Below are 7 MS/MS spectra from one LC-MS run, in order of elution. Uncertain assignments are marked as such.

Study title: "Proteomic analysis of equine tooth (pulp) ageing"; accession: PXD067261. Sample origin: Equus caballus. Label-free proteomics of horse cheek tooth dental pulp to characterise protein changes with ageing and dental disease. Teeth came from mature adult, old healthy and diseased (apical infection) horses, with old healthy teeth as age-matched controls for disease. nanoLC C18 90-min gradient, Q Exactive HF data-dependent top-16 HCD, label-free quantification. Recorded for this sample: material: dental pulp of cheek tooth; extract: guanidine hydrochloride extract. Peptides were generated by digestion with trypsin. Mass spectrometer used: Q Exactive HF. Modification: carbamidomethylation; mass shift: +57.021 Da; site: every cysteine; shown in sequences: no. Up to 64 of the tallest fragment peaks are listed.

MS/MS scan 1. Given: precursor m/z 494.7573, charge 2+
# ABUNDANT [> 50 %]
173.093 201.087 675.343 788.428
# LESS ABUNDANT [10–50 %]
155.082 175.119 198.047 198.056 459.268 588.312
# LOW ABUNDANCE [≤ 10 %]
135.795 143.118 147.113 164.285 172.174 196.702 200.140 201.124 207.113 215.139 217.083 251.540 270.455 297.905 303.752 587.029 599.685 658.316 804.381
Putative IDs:
#1 AELSEGQVR | 99%
Fragment assignments:
a2	173.093
y1	175.119
b2	201.087
internal LS	201.124
internal SE	217.083
y4	459.268
y5	588.312
y6-NH3	658.316
y6	675.343
y7	788.428

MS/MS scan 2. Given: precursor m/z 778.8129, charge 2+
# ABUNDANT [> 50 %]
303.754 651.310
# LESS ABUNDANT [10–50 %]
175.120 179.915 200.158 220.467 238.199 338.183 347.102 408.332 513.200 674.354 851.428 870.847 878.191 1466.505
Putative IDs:
#1 CGEDDETVPSEYR | 90%
Fragment assignments:
y1	175.120
y2	338.183
b3	347.102
y5	651.310
y7	851.428

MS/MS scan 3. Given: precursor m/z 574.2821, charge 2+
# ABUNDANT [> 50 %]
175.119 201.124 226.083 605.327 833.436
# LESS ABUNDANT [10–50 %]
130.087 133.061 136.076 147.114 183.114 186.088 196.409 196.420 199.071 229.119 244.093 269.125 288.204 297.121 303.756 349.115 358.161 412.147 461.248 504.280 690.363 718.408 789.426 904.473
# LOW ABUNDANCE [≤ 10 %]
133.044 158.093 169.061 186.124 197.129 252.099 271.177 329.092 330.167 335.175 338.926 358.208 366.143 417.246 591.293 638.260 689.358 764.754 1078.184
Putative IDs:
#1 ENADLTSELR | 99%
Fragment assignments:
y1-NH3	158.093
y1	175.119
internal NA	186.088
internal DL-CO	201.124
b2-H2O	226.083
internal DL	229.119
b2	244.093
y2-NH3	271.177
y2	288.204
b3-H2O	297.121
internal DLT	330.167
b4-H2O	412.147
y3	417.246
y4	504.280
y5	605.327
y6	718.408
y7	833.436
y8	904.473

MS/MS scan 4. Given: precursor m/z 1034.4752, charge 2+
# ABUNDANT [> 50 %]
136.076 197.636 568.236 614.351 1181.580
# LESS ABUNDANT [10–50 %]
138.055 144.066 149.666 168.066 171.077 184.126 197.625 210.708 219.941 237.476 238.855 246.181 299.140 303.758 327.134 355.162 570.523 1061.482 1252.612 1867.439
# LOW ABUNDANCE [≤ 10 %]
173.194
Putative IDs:
#1 YYSELCAPPGNSDPEQLK | 60%
Fragment assignments:
Imm-Y	136.076
a2	299.140
b2	327.134
internal PEQ	355.162
internal PPGNSD	568.236
y5	614.351
y11	1181.580
y12	1252.612

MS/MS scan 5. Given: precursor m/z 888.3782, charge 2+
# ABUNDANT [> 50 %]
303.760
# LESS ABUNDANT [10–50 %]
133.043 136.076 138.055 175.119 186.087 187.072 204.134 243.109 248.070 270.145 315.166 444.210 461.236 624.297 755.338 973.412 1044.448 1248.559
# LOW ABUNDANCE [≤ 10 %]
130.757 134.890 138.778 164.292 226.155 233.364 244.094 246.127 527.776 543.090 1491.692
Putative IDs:
#1 ADGQSCLASMMYQEGK | 99%
Fragment assignments:
Imm-C(cam)	133.043
Imm-Y	136.076
internal GQ	186.087
b2	187.072
y2	204.134
b3	244.094
internal SC	248.070
y3-H2O	315.166
y4-NH3	444.210
y4	461.236
y5	624.297
y6	755.338
y8	973.412
y9	1044.448

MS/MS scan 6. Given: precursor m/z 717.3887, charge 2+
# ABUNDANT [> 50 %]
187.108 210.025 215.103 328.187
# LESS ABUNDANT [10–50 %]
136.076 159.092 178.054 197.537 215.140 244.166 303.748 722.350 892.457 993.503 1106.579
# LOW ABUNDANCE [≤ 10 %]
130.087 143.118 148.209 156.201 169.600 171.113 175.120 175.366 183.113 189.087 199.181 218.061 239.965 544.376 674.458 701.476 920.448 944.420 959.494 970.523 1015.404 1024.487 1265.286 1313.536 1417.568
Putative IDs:
#1 DVLLTGLSNCTIK | 90%
Fragment assignments:
y1-NH3	130.087
internal GL-CO	143.118
internal GL	171.113
a2	187.108
b2	215.103
internal LT	215.140
b3	328.187
y6	722.350
y8	892.457
y9	993.503
y10	1106.579

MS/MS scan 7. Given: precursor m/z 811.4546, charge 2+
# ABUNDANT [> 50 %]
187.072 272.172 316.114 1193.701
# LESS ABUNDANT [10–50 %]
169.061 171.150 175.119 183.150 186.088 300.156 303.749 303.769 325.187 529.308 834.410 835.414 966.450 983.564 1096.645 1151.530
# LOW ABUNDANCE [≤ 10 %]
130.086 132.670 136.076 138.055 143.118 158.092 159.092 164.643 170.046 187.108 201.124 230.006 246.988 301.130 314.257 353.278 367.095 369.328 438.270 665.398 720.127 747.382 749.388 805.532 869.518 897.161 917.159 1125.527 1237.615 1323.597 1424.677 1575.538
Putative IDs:
#1 (+42.01)-SGELPLNINIKEPR | 99%
Fragment assignments:
y1-NH3	158.092
b2-H2O	169.061
y1	175.119
b2	187.072
y2	272.172
internal GEL	300.156
b3	316.114
internal PLN	325.187
internal LPLN	438.270
y4	529.308
internal PLNINI	665.398
y7	869.518
y8	983.564
y9	1096.645
y10	1193.701